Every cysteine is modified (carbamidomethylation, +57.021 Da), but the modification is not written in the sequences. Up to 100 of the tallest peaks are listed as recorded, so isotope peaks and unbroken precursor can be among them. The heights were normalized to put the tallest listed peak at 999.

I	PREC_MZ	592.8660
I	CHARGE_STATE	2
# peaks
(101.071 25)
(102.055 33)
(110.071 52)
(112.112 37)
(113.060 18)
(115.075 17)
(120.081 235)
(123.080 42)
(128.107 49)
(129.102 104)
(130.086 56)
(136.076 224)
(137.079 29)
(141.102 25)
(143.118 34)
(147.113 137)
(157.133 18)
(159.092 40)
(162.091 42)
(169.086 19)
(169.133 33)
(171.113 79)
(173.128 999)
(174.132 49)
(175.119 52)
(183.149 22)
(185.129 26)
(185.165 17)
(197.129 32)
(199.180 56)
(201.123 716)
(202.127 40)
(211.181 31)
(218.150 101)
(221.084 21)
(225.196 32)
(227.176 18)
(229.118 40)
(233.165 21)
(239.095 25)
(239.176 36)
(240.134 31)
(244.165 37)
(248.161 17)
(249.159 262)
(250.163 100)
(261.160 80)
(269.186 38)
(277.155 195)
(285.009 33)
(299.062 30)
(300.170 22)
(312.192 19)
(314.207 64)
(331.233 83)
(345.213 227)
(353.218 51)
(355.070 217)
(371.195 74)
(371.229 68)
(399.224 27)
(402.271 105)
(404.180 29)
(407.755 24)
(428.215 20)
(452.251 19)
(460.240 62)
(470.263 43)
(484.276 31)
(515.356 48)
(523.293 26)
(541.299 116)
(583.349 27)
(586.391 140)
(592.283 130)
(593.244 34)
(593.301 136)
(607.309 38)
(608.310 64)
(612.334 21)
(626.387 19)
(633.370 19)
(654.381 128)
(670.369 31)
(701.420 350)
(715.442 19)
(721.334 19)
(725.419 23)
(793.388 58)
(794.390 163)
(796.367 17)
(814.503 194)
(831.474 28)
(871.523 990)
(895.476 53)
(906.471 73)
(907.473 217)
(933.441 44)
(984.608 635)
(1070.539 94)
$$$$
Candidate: SLLGLDALAIAK (confidence 99%)
Calculated monoisotopic mass: 1183.7176 Da
Bonds covered: 10 of 11
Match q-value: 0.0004
Measured neutral mass: 1183.717 Da
Order not fixed by the main ion series: S1-L2
Fragment annotation: {"129.102": "y1-H2O", "130.086": "y1-NH3", "143.118": "internal LG-CO", "147.113": "y1", "157.133": "internal AL-CO", "171.113": "internal LG", "173.128": "a2", "174.132": "a2 M+1", "185.129": "internal AL", "199.180": "internal LL-CO", "201.123": "b2", "202.127": "b2 M+1", "218.150": "y2", "227.176": "internal LL", "229.118": "internal LD", "314.207": "b3", "331.233": "y3", "353.218": "b4-H2O", "371.195": "internal DALA", "371.229": "b4", "399.224": "internal LGLD", "402.271": "y4", "407.755": "y8++", "515.356": "y5", "586.391": "y6", "701.420": "y7", "814.503": "y8", "871.523": "y9", "984.608": "y10"}

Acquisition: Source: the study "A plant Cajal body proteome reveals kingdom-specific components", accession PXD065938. The sample is from Nicotiana benthamiana. The sample: material: leaf nuclear fractions and isolated Cajal bodies; extract: fluorescence-activated sorted nuclei and particles, crosslink reversed; method: label-free, Orbitrap Exploris 480, top20 HCD; pooled peak list. Peptides were generated by digestion with trypsin. Fragment peaks have been charge-reduced to 1+ wherever their charge could be determined.